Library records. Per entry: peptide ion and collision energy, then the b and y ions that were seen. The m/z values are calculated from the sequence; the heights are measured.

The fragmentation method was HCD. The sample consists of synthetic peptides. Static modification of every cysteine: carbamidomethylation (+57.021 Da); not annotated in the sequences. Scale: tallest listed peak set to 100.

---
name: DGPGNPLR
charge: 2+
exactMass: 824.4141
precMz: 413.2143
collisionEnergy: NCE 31
msms:
- Mz: 173.056
  i: 9
  ion: "b2"
- Mz: 175.119
  i: 29
  ion: "y1"
- Mz: 250.153
  i: 2
  ion: "y4++"
- Mz: 270.108
  i: 5
  ion: "b3"
- Mz: 288.203
  i: 23
  ion: "y2"
- Mz: 327.130
  i: 3
  ion: "b4"
- Mz: 327.190
  i: 100
  ion: "y6++"
- Mz: 355.701
  i: 9
  ion: "y7++"
- Mz: 385.256
  i: 79
  ion: "y3"
- Mz: 441.173
  i: 1
  ion: "b5"
- Mz: 499.299
  i: 24
  ion: "y4"
- Mz: 538.226
  i: 1
  ion: "b6"
- Mz: 556.320
  i: 55
  ion: "y5"
- Mz: 651.310
  i: 1
  ion: "b7"
- Mz: 653.373
  i: 21
  ion: "y6"
- Mz: 710.394
  i: 2
  ion: "y7"

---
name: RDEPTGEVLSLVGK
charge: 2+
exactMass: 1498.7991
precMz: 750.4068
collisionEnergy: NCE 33
msms:
- Mz: 147.113
  i: 29
  ion: "y1"
- Mz: 204.134
  i: 100
  ion: "y2"
- Mz: 272.135
  i: 12
  ion: "b2"
- Mz: 303.203
  i: 51
  ion: "y3"
- Mz: 393.175
  i: 10
  ion: "b7++"
- Mz: 401.178
  i: 26
  ion: "b3"
- Mz: 416.287
  i: 13
  ion: "y4"
- Mz: 442.709
  i: 22
  ion: "b8++"
- Mz: 499.251
  i: 18
  ion: "b9++"
- Mz: 503.319
  i: 25
  ion: "y5"
- Mz: 542.767
  i: 28
  ion: "b10++"
- Mz: 599.278
  i: 6
  ion: "b5"
- Mz: 616.403
  i: 7
  ion: "y6"
- Mz: 656.300
  i: 5
  ion: "b6"
- Mz: 785.342
  i: 68
  ion: "b7"
- Mz: 884.411
  i: 66
  ion: "b8"
- Mz: 901.535
  i: 3
  ion: "y9"
- Mz: 997.495
  i: 32
  ion: "b9"
- Mz: 1084.527
  i: 57
  ion: "b10"
- Mz: 1099.636
  i: 8
  ion: "y11"
- Mz: 1197.611
  i: 84
  ion: "b11"
- Mz: 1228.678
  i: 3
  ion: "y12"
- Mz: 1296.679
  i: 54
  ion: "b12"
- Mz: 1353.701
  i: 22
  ion: "b13"

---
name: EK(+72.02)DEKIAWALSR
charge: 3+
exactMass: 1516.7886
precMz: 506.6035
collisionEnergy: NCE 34
msms:
- Mz: 175.119
  i: 22
  ion: "y1"
- Mz: 262.151
  i: 17
  ion: "y2"
- Mz: 316.679
  i: 3
  ion: "y5++"
- Mz: 330.166
  i: 5
  ion: "b2"
- Mz: 351.669
  i: 1
  ion: "b5++"
- Mz: 375.235
  i: 35
  ion: "y3"
- Mz: 445.193
  i: 20
  ion: "b3"
- Mz: 446.272
  i: 90
  ion: "y4"
- Mz: 632.352
  i: 100
  ion: "y5"
- Mz: 702.330
  i: 25
  ion: "b5"
- Mz: 703.389
  i: 52
  ion: "y6"
- Mz: 815.415
  i: 11
  ion: "b6"
- Mz: 816.473
  i: 4
  ion: "y7"
- Mz: 886.452
  i: 10
  ion: "b7"

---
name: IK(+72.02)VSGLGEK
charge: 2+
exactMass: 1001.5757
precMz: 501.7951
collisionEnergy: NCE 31
msms:
- Mz: 147.113
  i: 12
  ion: "y1"
- Mz: 276.155
  i: 5
  ion: "y2"
- Mz: 314.207
  i: 47
  ion: "b2"
- Mz: 333.177
  i: 13
  ion: "y3"
- Mz: 364.221
  i: 1
  ion: "b7++"
- Mz: 413.276
  i: 5
  ion: "b3"
- Mz: 445.253
  i: 15
  ion: "y8++"
- Mz: 446.261
  i: 4
  ion: "y4"
- Mz: 500.308
  i: 1
  ion: "b4"
- Mz: 503.282
  i: 8
  ion: "y5"
- Mz: 557.329
  i: 3
  ion: "b5"
- Mz: 590.314
  i: 44
  ion: "y6"
- Mz: 670.413
  i: 1
  ion: "b6"
- Mz: 689.383
  i: 100
  ion: "y7"
- Mz: 727.435
  i: 1
  ion: "b7"
- Mz: 856.477
  i: 1
  ion: "b8"
- Mz: 889.499
  i: 36
  ion: "y8"